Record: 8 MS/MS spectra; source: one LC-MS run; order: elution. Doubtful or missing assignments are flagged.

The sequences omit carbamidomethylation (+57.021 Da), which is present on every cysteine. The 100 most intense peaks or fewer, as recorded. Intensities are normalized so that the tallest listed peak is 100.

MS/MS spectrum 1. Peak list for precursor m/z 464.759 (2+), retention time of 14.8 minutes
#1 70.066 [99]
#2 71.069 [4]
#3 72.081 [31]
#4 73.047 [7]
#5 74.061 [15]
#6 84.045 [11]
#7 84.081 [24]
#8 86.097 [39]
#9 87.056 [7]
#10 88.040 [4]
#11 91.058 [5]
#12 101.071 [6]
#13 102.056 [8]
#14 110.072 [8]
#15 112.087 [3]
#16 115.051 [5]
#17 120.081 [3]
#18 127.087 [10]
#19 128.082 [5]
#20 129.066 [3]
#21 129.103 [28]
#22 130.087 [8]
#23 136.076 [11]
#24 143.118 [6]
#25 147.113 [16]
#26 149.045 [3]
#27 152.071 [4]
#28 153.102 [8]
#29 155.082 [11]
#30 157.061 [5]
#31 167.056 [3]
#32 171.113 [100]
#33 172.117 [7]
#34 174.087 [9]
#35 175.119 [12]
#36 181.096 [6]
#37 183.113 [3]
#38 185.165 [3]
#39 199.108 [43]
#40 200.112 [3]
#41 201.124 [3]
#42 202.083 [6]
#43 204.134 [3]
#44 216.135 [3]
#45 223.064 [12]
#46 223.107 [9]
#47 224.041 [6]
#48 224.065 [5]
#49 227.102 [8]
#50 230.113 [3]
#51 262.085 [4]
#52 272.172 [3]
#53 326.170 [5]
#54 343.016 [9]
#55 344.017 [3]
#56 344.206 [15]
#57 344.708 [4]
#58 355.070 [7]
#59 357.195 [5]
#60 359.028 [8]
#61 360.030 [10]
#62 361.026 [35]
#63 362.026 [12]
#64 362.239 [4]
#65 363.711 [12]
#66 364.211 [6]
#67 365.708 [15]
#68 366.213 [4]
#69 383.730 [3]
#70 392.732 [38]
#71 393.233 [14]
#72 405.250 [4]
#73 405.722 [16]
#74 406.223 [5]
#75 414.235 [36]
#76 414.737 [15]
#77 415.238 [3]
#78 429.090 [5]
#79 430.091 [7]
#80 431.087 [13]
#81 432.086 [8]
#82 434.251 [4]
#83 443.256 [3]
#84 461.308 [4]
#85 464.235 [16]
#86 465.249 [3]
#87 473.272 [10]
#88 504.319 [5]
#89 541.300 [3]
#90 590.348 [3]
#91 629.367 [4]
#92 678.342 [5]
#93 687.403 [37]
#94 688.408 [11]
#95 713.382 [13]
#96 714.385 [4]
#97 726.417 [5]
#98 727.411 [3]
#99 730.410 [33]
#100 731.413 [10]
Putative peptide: TPPEVSK[Carbamyl]K 85%; alternatively something else 15%
Modified residues: carbamylation on K7
Measured neutral mass: 927.503 Da
Marked peaks:
y(1) +K 147.11
y(3) +SK[Carbamyl] 405.25
y(4) +V 504.32
y(6) +PE 730.41
y(6)++ 365.71
y(7)++ +P 414.24
b(2) +TP 199.11
y(1)-H2O 129.10
y(1)-NH3 130.09
y(6)-NH3 713.38
y(6)-NH3++ 357.20
y(7)-NH3++ 405.72
b(2)-H2O 181.10
a(1) 74.06
a(2) 171.11
PE internal 227.10
PEV internal 326.17
imm. P 70.07
imm. V 72.08
imm. E-H2O 84.05
imm. K-NH3 84.08
imm. E 102.06
imm. P M+1 71.07
a(2) M+1 172.12
b(2) M+1 200.11
y(6)++ M+1 366.21
y(7)-NH3++ M+1 406.22
y(7)++ M+1 414.74
y(7)++ M+2 415.24
y(6)-NH3 M+1 714.39
y(6) M+1 731.41

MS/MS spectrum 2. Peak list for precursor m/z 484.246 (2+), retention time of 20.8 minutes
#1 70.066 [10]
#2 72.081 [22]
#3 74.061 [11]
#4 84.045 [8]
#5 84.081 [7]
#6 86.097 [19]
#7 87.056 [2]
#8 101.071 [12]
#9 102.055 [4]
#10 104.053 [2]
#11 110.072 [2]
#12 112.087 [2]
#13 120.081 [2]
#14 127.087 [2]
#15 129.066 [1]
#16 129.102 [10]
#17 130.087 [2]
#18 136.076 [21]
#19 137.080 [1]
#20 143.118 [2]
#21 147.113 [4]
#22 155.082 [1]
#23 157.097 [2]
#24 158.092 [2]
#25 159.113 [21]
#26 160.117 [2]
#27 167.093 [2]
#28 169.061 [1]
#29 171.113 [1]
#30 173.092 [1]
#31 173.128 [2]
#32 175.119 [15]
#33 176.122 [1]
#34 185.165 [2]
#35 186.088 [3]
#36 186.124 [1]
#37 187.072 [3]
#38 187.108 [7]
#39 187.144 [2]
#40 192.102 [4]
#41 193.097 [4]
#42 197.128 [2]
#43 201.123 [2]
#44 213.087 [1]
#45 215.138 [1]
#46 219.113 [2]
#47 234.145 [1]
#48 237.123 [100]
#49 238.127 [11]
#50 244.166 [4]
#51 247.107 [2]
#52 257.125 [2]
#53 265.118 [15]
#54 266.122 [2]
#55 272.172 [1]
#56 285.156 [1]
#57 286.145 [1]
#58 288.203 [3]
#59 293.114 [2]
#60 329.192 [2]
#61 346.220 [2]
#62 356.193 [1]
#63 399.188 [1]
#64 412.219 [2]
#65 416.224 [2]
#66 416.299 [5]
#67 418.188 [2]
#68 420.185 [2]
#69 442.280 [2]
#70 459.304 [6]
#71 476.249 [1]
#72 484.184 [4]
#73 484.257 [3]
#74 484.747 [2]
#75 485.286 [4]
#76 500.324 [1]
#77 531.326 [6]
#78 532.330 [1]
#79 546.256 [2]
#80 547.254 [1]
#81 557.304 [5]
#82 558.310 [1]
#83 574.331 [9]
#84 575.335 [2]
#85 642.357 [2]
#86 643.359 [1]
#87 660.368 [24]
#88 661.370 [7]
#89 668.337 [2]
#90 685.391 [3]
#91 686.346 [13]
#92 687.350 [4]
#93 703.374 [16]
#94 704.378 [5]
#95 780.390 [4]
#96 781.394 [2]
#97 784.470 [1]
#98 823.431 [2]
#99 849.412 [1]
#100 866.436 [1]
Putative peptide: TYEDLK[Carbamyl]R 90%
Modified residues: carbamylation on K6
Measured neutral mass: 966.477 Da
Marked peaks:
y(1) +R 175.12
y(2) +K[Carbamyl] 346.22
y(3) +L 459.30
y(4) +D 574.33
y(5) +E 703.37
y(6) +Y 866.44
b(2) +TY 265.12
y(1)-NH3 158.09
y(2)-NH3 329.19
y(3)-NH3 442.28
y(4)-NH3 557.30
y(5)-NH3 686.35
y(6)-NH3 849.41
b(2)-H2O 247.11
a(1) 74.06
a(2) 237.12
YE internal 293.11
imm. E-H2O 84.05
imm. L/I 86.10
imm. E 102.06
imm. R-NH3 112.09
imm. Y 136.08
imm. Y M+1 137.08
y(1) M+1 176.12
a(2) M+1 238.13
b(2) M+1 266.12
y(4)-NH3 M+1 558.31
y(4) M+1 575.34
y(5)-NH3 M+1 687.35
y(5) M+1 704.38

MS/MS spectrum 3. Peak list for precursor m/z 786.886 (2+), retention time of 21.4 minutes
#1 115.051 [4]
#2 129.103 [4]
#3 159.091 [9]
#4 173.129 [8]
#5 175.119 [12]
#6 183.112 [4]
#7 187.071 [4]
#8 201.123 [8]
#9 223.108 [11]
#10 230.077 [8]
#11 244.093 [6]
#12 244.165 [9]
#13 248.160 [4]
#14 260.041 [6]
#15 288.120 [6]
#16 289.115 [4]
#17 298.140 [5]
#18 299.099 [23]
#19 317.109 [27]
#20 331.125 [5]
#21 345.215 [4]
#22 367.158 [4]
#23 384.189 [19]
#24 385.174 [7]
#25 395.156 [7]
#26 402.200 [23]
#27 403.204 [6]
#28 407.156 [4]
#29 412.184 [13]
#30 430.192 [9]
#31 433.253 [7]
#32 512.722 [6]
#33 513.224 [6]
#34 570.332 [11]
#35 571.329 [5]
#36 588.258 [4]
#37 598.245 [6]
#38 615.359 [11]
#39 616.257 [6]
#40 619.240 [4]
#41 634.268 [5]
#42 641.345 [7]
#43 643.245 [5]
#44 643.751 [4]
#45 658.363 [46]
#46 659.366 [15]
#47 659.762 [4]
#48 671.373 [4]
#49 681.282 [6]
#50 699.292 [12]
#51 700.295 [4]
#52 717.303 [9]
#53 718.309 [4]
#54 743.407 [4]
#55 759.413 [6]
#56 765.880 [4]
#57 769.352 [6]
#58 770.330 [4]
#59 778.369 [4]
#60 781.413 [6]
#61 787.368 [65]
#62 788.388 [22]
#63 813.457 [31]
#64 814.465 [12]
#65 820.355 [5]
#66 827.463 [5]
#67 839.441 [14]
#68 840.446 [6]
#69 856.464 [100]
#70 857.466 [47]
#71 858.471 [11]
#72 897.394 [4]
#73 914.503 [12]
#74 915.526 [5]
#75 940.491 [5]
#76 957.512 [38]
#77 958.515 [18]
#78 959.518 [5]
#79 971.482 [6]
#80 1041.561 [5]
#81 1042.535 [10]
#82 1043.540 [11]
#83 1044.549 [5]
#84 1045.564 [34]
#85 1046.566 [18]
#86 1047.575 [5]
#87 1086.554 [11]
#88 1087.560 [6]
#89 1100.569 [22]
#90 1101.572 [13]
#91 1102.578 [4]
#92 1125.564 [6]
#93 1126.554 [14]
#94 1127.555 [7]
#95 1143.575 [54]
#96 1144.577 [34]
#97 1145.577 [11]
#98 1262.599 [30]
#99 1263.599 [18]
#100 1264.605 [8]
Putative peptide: GGDSIGETPTPGASK[Carbamyl]R 90%
Modified residues: carbamylation on K15
Measured neutral mass: 1571.757 Da
Marked peaks:
y(1) +R 175.12
y(3) +SK[Carbamyl] 433.25
y(6) +PGA 658.36
y(7) +T 759.41
y(8) +P 856.46
y(9) +T 957.51
y(10) +E 1086.55
y(11) +G 1143.58
b(2) +GG 115.05
b(3) +D 230.08
b(4) +S 317.11
b(5) +I 430.19
b(7) +GE 616.26
b(8) +T 717.30
y(8)-NH3 839.44
y(9)-NH3 940.49
y(11)-H2O 1125.56
y(11)-NH3 1126.55
b(4)-H2O 299.10
b(5)-H2O 412.18
b(7)-H2O 598.25
b(8)-H2O 699.29
b(10)-H2O 897.39
a(4) 289.12
a(5) 402.20
a(7) 588.26
precursor-NH3++ 778.37
SI-CO internal 173.13
SI-H2O internal 183.11
GE internal 187.07
SI internal 201.12
GET internal 288.12
GETP internal 385.17
a(5) M+1 403.20
y(6) M+1 659.37
b(8)-H2O M+1 700.30
b(8) M+1 718.31
y(8)-NH3 M+1 840.45
y(8) M+1 857.47
y(8) M+2 858.47
y(9) M+1 958.52
y(9) M+2 959.52
y(10) M+1 1087.56
y(11)-NH3 M+1 1127.56
y(11) M+1 1144.58
y(11) M+2 1145.58

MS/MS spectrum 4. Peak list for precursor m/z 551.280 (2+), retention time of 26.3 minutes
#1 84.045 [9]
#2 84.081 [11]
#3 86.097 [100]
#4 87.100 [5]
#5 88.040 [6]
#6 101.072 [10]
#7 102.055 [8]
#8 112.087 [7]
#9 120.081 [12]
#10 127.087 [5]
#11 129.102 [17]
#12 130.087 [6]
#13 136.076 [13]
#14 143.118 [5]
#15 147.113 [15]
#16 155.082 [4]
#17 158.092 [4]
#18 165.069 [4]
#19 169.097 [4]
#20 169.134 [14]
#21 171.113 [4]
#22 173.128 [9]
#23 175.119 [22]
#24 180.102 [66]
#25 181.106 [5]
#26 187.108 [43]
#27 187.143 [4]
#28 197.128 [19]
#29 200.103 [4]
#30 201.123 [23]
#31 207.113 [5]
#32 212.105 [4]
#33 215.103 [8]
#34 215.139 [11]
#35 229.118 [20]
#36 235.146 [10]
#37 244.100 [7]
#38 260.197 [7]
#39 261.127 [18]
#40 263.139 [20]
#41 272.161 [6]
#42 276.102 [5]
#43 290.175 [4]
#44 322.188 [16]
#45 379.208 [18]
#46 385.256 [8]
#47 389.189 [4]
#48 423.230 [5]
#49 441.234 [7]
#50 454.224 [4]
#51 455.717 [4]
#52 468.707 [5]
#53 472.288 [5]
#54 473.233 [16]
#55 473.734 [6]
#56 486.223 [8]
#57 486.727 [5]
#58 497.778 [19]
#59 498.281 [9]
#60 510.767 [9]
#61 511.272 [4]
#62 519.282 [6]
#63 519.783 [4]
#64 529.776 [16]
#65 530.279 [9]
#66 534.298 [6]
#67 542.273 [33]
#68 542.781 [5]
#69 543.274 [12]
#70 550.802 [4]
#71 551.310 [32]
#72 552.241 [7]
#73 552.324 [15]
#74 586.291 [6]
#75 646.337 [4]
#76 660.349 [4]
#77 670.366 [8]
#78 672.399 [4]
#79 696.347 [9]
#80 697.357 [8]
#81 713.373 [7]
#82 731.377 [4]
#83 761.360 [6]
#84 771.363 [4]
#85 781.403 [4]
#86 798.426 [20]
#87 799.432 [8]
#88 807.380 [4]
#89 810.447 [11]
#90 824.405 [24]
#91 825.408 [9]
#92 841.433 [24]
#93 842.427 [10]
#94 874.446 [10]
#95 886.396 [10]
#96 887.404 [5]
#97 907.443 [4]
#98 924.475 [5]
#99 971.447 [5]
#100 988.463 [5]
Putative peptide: IM[Oxidation]QK[Carbamyl]YGFR 90%
Modified residues: oxidation on M2 and carbamylation on K4
Measured neutral mass: 1100.545 Da
Marked peaks:
y(1) +R 175.12
y(2) +F 322.19
y(3) +G 379.21
y(4) +Y 542.27
y(5) +K[Carbamyl] 713.37
y(6) +Q 841.43
y(7) +M[Oxidation] 988.46
b(2) +IM[Oxidation] 261.13
b(3) +Q 389.19
y(1)-NH3 158.09
y(5)-NH3 696.35
y(6)-NH3 824.41
y(7)-CH4SO 924.48
y(7)-NH3 971.45
y(7)-NH3++ 486.22
b(2)-CH4SO 197.13
precursor-CH4SO++ 519.28
imm. Q-NH3 84.05
imm. L/I 86.10
imm. Q 101.07
imm. R-NH3 112.09
imm. F 120.08
imm. Y 136.08
imm. L/I M+1 87.10
y(7)-NH3++ M+1 486.73
precursor-CH4SO++ M+1 519.78
y(4) M+1 543.27
y(6)-NH3 M+1 825.41

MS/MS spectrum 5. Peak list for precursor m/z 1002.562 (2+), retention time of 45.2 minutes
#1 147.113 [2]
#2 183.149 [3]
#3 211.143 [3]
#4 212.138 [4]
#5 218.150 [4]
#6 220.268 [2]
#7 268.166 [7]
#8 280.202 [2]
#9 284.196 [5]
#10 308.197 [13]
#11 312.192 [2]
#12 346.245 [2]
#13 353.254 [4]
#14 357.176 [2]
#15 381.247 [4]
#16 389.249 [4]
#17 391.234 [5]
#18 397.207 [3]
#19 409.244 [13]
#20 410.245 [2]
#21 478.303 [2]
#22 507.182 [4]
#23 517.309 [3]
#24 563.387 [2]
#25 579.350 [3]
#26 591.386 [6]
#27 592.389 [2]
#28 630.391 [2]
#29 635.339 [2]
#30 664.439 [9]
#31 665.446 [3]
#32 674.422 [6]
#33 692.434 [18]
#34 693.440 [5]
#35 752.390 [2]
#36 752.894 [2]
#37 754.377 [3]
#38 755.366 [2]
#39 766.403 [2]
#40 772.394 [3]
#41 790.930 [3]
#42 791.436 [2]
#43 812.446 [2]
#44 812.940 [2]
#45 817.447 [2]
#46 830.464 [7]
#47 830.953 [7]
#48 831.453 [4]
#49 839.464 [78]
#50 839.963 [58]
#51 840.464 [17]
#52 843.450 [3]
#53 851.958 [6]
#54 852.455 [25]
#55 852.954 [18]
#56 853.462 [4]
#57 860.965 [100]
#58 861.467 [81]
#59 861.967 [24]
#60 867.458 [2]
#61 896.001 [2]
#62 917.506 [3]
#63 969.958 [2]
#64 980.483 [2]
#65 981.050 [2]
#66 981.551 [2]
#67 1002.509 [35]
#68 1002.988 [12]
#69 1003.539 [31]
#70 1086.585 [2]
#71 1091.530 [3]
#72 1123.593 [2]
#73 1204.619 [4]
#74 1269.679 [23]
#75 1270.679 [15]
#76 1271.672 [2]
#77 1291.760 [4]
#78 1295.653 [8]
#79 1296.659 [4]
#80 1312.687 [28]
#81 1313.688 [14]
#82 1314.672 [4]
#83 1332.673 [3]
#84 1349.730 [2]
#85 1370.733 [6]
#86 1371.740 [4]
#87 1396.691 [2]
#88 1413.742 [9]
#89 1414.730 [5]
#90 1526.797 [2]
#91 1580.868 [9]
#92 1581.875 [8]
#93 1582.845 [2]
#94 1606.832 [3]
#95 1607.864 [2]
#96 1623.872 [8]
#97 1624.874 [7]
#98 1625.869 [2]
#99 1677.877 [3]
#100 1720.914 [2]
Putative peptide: LGLPPLTPEQQEALQK[Carbamyl]AK 85%; alternatively something else 15%
Modified residues: carbamylation on K16
Measured neutral mass: 2003.109 Da
Marked peaks:
y(1) +K 147.11
y(2) +A 218.15
y(3) +K[Carbamyl] 389.25
y(4) +Q 517.31
y(5) +L 630.39
y(7) +EA 830.46
y(9) +QQ 1086.59
y(11) +PE 1312.69
y(12) +T 1413.74
y(13) +L 1526.80
y(14) +P 1623.87
y(14)++ 812.45
y(15) +P 1720.91
y(15)++ 860.97
y(16)++ +L 917.51
b(3) +LGL 284.20
b(4) +P 381.25
b(5) +P 478.30
b(6) +L 591.39
b(7) +T 692.43
y(11)-NH3 1295.65
y(12)-NH3 1396.69
y(14)-NH3 1606.83
y(15)-H2O++ 851.96
y(15)-NH3++ 852.46
b(7)-H2O 674.42
a(4) 353.25
a(6) 563.39
a(7) 664.44
LP-CO internal 183.15
LP internal 211.14
GLP internal 268.17
LPP internal 308.20
PLT internal 312.19
PPLT internal 409.24
PPLTPE internal 635.34
PPLT internal M+1 410.25
b(6) M+1 592.39
a(7) M+1 665.45
b(7) M+1 693.44
y(14)++ M+1 812.94
y(15)-NH3++ M+1 852.95
y(15)-NH3++ M+2 853.46
y(15)++ M+1 861.47
y(15)++ M+2 861.97
y(11)-NH3 M+1 1296.66
y(11) M+1 1313.69
y(14) M+1 1624.87
y(14) M+2 1625.87

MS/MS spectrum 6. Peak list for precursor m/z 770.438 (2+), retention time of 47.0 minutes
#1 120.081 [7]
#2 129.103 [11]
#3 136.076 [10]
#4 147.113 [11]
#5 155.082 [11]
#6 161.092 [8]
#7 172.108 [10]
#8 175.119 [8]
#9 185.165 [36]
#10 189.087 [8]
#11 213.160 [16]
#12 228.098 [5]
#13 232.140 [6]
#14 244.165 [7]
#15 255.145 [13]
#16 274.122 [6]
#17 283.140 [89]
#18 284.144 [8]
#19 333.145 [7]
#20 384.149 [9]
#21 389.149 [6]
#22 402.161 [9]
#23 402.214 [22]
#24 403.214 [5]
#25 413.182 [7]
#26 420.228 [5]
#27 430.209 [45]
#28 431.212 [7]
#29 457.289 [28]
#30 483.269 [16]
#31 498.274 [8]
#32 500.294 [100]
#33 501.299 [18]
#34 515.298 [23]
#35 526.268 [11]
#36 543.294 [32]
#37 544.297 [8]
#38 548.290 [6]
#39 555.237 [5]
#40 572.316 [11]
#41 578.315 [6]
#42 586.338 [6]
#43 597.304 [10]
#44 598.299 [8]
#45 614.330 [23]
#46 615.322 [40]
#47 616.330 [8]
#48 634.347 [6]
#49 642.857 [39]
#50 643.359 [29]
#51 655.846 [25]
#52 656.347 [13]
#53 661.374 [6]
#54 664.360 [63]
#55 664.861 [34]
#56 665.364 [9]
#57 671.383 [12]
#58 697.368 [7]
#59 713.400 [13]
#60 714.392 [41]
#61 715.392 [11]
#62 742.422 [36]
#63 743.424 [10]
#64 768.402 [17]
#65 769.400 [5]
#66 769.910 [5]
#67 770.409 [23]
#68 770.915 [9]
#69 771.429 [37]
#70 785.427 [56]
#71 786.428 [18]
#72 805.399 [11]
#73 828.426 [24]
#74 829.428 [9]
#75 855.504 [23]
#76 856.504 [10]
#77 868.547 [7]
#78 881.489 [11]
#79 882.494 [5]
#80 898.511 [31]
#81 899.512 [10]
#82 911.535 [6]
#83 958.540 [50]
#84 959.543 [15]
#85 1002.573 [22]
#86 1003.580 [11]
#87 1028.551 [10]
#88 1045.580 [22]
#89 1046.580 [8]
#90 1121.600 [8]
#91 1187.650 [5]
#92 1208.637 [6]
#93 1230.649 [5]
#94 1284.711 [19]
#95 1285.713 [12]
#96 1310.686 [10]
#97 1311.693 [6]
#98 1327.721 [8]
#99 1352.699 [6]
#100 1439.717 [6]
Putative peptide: IVPGQFLAVDPK[Carbamyl]GR 90%
Modified residues: carbamylation on K12
Measured neutral mass: 1538.861 Da
Marked peaks:
y(1) +R 175.12
y(2) +G 232.14
y(4) +PK[Carbamyl] 500.29
y(5) +D 615.32
y(6) +V 714.39
y(7) +A 785.43
y(8) +L 898.51
y(9) +F 1045.58
y(11) +GQ 1230.65
y(12) +P 1327.72
y(12)++ 664.36
b(2) +IV 213.16
y(4)-NH3 483.27
y(5)-NH3 598.30
y(6)-NH3 697.37
y(7)-NH3 768.40
y(8)-NH3 881.49
y(9)-NH3 1028.55
y(10)-H2O++ 578.32
y(12)-NH3 1310.69
y(12)-NH3++ 655.85
a(2) 185.17
PG internal 155.08
PGQ internal 283.14
PGQF internal 430.21
PGQFL internal 543.29
PGQFLA internal 614.33
imm. F 120.08
PGQ internal M+1 284.14
PGQF internal M+1 431.21
y(4) M+1 501.30
PGQFL internal M+1 544.30
y(5) M+1 616.33
y(12)-NH3++ M+1 656.35
y(12)++ M+1 664.86
y(12)++ M+2 665.36
y(6) M+1 715.39
y(7)-NH3 M+1 769.40
y(7) M+1 786.43
y(8)-NH3 M+1 882.49
y(8) M+1 899.51
y(9) M+1 1046.58
y(12)-NH3 M+1 1311.69

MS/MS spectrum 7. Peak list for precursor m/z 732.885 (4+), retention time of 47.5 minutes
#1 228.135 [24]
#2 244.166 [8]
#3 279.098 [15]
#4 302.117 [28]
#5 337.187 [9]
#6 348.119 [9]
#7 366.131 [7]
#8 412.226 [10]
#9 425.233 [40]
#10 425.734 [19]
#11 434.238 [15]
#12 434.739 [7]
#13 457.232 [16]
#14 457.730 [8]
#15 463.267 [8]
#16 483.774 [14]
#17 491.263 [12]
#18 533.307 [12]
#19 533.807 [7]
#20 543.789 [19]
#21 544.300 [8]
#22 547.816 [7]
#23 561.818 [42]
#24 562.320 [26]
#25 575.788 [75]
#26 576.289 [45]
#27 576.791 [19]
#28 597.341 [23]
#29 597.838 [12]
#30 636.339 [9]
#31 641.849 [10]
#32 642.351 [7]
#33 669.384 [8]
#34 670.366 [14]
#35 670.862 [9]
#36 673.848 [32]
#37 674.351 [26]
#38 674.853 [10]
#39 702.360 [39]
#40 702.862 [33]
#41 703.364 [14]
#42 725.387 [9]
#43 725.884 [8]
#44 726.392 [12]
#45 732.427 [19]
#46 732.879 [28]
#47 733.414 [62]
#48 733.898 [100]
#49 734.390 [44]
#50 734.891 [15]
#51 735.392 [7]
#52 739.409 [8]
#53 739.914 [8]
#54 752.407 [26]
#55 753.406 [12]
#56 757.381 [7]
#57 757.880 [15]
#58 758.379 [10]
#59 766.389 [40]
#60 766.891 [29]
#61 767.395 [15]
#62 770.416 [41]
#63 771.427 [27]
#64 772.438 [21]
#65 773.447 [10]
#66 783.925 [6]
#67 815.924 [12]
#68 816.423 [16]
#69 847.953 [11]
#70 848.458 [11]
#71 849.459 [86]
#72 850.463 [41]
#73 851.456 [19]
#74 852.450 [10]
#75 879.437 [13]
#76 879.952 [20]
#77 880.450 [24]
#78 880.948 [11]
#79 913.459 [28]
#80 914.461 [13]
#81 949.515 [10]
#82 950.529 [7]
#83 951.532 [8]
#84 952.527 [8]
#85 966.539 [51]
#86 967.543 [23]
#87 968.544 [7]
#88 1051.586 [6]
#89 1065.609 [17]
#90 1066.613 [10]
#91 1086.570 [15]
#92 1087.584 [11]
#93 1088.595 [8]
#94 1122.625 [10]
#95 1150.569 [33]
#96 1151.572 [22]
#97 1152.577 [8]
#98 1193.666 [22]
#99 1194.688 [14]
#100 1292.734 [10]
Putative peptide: unidentified
Measured neutral mass: 2927.511 Da

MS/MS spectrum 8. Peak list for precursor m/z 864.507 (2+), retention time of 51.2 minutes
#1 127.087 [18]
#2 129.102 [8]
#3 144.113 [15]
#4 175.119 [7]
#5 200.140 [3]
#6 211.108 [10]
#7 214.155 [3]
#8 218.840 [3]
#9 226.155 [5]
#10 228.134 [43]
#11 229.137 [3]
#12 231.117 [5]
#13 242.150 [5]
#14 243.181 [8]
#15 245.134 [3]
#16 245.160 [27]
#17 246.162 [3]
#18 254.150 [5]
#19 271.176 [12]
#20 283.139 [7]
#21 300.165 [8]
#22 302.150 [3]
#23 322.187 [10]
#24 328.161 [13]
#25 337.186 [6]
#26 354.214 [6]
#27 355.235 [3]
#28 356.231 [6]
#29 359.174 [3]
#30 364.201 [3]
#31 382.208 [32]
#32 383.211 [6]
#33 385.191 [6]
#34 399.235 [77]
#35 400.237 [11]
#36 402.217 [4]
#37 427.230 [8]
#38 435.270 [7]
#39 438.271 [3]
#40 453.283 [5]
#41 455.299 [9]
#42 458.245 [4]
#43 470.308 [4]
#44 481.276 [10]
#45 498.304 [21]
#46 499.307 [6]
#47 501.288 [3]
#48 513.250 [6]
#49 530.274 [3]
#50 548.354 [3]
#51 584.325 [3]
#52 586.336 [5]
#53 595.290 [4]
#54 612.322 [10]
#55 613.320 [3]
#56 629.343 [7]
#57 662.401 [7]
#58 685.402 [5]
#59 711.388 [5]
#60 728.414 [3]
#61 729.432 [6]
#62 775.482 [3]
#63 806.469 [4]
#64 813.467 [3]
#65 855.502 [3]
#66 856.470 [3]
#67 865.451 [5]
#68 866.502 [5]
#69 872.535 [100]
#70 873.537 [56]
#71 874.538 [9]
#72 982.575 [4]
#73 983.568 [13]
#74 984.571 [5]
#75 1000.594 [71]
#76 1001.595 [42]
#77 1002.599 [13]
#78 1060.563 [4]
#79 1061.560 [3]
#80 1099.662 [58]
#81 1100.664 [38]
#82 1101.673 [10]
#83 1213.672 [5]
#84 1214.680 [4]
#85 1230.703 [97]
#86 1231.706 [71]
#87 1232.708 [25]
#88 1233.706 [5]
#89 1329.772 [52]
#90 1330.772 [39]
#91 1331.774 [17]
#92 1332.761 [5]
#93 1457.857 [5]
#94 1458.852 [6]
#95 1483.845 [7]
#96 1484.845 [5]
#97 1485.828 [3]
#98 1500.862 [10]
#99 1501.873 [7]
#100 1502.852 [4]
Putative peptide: VQK[Carbamyl]VMVQPINLIFR 90%
Modified residues: carbamylation on K3
Measured neutral mass: 1726.999 Da
Marked peaks:
y(1) +R 175.12
y(2) +F 322.19
y(3) +I 435.27
y(4) +L 548.35
y(5) +N 662.40
y(6) +I 775.48
y(7) +P 872.54
y(8) +Q 1000.59
y(9) +V 1099.66
y(10) +M 1230.70
y(11) +V 1329.77
y(12) +K[Carbamyl] 1500.86
b(2) +VQ 228.13
b(3) +K[Carbamyl] 399.24
b(4) +V 498.30
b(5) +M 629.34
b(6) +V 728.41
b(7) +Q 856.47
y(8)-NH3 983.57
y(10)-NH3 1213.67
y(12)-NH3 1483.85
b(2)-NH3 211.11
b(3)-NH3 382.21
b(4)-NH3 481.28
b(5)-NH3 612.32
b(6)-NH3 711.39
a(2) 200.14
a(4) 470.31
precursor-H2O++ 855.50
VM internal 231.12
K[Carbamyl]V-CO internal 243.18
K[Carbamyl]V internal 271.18
QK[Carbamyl] internal 300.17
MVQ internal 359.17
K[Carbamyl]VM internal 402.22
VQPI internal 438.27
VMVQ internal 458.25
K[Carbamyl]VMV internal 501.29
QK[Carbamyl]VM internal 530.27
b(2) M+1 229.14
b(3)-NH3 M+1 383.21
b(3) M+1 400.24
b(4) M+1 499.31
b(5)-NH3 M+1 613.32
y(7) M+1 873.54
y(7) M+2 874.54
y(8)-NH3 M+1 984.57
y(8) M+1 1001.60
y(8) M+2 1002.60
y(9) M+1 1100.66
y(9) M+2 1101.67
y(10)-NH3 M+1 1214.68
y(10) M+1 1231.71
y(10) M+2 1232.71
y(10) M+3 1233.71
y(11) M+1 1330.77
y(11) M+2 1331.77
y(12)-NH3 M+1 1484.85
y(12) M+1 1501.87

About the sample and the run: The sample was prepared from Homo sapiens. The sample: treatment: bait: biotinylated LINC00955 RNA probe. Proteins were digested with trypsin. The measurements used Q Exactive HF as the mass spectrometer and HCD for fragmentation.